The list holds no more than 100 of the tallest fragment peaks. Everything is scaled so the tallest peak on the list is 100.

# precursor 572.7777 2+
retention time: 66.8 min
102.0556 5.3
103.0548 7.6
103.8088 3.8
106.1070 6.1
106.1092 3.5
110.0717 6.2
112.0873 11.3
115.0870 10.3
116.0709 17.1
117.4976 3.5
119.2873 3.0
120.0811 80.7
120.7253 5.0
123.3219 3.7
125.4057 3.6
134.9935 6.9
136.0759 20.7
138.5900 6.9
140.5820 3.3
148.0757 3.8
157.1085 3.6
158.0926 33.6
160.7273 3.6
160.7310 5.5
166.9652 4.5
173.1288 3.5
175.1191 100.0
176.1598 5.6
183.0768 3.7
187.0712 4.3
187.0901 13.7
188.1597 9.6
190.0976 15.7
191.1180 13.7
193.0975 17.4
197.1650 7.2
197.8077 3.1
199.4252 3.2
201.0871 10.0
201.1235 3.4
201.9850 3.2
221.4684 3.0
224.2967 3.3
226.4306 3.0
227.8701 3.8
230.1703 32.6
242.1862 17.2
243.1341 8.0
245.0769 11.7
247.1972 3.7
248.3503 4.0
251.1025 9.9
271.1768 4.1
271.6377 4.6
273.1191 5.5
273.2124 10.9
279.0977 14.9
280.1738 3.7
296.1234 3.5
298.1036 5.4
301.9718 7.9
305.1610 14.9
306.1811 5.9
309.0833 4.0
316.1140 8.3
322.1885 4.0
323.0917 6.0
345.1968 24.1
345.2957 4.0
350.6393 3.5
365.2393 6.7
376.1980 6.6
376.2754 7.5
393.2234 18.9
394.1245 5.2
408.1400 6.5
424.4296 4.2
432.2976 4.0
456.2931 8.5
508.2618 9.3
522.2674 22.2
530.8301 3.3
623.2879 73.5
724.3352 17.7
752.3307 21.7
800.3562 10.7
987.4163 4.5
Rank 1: (+229.16)-DYDEAFR (prob. 0.99)
Monoisotopic mass: 1143.5399 Da
Mass error: +0.8 ppm
Bond coverage: 6 of 6
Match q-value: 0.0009
From protein: Supporter of activation of yellow protein (e(y)3, Q9VWF2)
Taxon: Drosophila melanogaster
Neutral mass: 1143.541 Da
Residues the ladder does not order: none
Annotation: 102.0556 -> immonium E; 112.0873 -> immonium R-NH3; 120.0811 -> immonium F; 136.0759 -> immonium Y; 157.1085 -> y1-H2O; 158.0926 -> y1-NH3; 175.1191 -> y1; 183.0768 -> EA-H2O internal; 201.0871 -> EA internal; 230.1703 -> whole tag; 245.0769 -> DE internal; 251.1025 -> YD-CO internal; 279.0977 -> YD internal; 298.1036 -> DEA-H2O internal; 305.1610 -> y2-NH3; 316.1140 -> DEA internal; 322.1885 -> y2; 345.1968 -> b1; 376.1980 -> y3-NH3; 393.2234 -> y3; 408.1400 -> YDE internal; 508.2618 -> b2; 522.2674 -> y4; 623.2879 -> b3; 724.3352 -> a4; 752.3307 -> b4; 800.3562 -> y6

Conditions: Sample species: Drosophila melanogaster. Sample conditions: material: whole embryos; time: 3-5 h after egg laying (post-MZT); extract: iPOND streptavidin pull-down of EdU-labelled nascent chromatin; multiplexed conditions: EdU pulse and thymidine chase replicates. The peptides come from proteins digested with trypsin. Fragmented using HCD.